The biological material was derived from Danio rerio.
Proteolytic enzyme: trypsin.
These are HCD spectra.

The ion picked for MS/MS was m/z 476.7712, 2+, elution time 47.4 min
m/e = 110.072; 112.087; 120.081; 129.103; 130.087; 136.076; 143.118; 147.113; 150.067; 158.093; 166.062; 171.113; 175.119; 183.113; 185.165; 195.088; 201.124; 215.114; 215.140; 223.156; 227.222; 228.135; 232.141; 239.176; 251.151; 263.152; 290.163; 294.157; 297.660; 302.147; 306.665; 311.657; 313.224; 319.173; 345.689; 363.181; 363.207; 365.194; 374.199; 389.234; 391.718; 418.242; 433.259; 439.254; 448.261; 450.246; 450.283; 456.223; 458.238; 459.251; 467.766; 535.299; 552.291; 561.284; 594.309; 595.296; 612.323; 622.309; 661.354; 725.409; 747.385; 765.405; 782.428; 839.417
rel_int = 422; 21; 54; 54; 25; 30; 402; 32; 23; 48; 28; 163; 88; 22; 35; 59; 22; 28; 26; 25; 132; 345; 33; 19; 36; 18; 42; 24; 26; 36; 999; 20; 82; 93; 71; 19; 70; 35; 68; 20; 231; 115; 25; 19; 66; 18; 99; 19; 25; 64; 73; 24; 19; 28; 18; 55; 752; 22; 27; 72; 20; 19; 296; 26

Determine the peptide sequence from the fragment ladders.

A neutral mass of 951.528 Da follows from the precursor at m/z 476.7712 with charge 2+.

From the C-terminus, the y series, with water plus one proton (19.018) as its origin:
y1 175.119: +156.101 = R
y2 232.141: +57.022 = G
y3 319.173: +87.032 = S
y4 418.242: +99.069 = V
y6 612.323: +194.081 = perhaps G + H (order unknown)
y7 725.409: +113.086 = L/I
y8 782.428: +57.019 = G
Beyond the last y ion, up to the whole peptide (MH+): 170.11 = perhaps A + V, or G + L/I (order unknown)

b series | from N-terminus | start H+ (1.007):
b2 171.113: +170.106 = perhaps A + V, or G + L/I (order unknown)
b3 228.135: +57.022 = G
b 535.299: +307.164 = a gap of unknown composition

So far the sequence reads (170.106 Da)GL(194.081 Da)VSGR, with masses in place of the unread parts. Mass does not tell L from I, so L stands for either.

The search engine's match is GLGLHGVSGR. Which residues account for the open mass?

170.106: GL, 170.106 by calculation
194.081: HG, 194.080 by calculation
Calculated mass 951.525 Da; observed 951.528 Da.

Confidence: confident, 99%
Peak identities: 306.665 -> y6^2+; 612.323 -> y6; 110.072 -> imm. H; 143.118 -> a2; 228.135 -> b3; 782.428 -> y8; 391.718 -> y8^2+; 171.113 -> b2; 418.242 -> y4; 319.173 -> y3; 175.119 -> y1; 467.766 -> precursor-18^2+; 725.409 -> y7; 363.207 -> y7^2+; 448.261 -> y9^2+; 195.088 -> int(HG); 595.296 -> y6-17; 158.093 -> y1-17; 302.147 -> y3-17; 251.151 -> int(LH); 365.194 -> int(GLHG); 232.141 -> y2; 215.114 -> y2-17; 297.660 -> y6-18^2+; 458.238 -> y5-17; 223.156 -> int(LH-28); 294.157 -> int(HGV); 535.299 -> b6; 112.087 -> imm. R-17; 439.254 -> y9-18^2+; 765.405 -> y8-17; 594.309 -> y6-18